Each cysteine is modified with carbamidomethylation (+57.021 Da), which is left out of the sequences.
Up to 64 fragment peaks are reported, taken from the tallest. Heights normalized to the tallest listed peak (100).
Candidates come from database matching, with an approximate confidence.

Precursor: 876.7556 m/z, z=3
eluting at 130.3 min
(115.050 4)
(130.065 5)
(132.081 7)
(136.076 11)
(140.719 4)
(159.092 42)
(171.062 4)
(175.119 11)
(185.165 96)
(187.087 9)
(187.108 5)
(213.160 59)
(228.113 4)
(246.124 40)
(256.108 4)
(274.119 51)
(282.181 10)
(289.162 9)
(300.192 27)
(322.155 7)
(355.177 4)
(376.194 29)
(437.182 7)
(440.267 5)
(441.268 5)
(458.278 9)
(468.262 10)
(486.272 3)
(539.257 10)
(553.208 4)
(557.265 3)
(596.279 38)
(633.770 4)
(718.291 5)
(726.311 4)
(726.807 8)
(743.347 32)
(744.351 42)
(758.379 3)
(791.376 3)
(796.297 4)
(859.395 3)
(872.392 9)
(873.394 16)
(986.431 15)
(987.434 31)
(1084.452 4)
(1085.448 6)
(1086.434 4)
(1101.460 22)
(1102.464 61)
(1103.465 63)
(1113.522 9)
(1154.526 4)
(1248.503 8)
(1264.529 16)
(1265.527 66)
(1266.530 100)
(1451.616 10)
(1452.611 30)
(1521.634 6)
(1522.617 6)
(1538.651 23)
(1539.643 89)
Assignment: no peptide assigned
Precursor neutral mass: 2627.245 Da

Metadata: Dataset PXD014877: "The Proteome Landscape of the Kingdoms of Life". Sample details: organism: Gallus gallus; fraction: high-pH fraction 7. Enzyme: trypsin. These are HCD spectra acquired on Q Exactive.